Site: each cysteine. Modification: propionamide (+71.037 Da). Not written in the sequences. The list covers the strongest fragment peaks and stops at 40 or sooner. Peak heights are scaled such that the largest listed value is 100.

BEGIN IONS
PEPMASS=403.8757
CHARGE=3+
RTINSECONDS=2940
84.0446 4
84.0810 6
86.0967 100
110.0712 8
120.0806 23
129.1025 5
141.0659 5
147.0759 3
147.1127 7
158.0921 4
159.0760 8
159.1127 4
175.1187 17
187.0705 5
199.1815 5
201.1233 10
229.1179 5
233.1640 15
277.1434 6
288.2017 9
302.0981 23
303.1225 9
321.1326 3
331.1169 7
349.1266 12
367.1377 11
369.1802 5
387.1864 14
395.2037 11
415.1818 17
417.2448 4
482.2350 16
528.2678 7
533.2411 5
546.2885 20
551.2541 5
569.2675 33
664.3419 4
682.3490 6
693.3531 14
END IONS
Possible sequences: {"ADDIILSSGYR": "very high, 99%"}
Mods: none; Calculated monoisotopic mass: 1208.6037 Da; Error: +1.3 ppm; Matched intensity: 60%
Fragment ions:
y1: 175.1187
y3: 395.2037
y4: 482.2350
y5: 569.2675
y6: 682.3490
b2: 187.0705
b3: 302.0981
b4: 415.1818
b5: 528.2678
y1-NH3: 158.0921
y5-H2O: 551.2541
y6-H2O: 664.3419
a2: 159.0760
a4: 387.1864
int. LS: 201.1233
int. DI: 229.1179
imm L/I: 86.0967

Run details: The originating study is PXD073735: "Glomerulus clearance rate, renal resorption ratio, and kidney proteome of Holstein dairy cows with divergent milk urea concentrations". The sample was prepared from Bos taurus. Conditions of this sample: strain: German Holstein; material: kidney cortex and medulla; medium: total mixed ration, 15% crude protein. Digestion of the proteins employed trypsin. Instrument of acquisition: Q Exactive HF.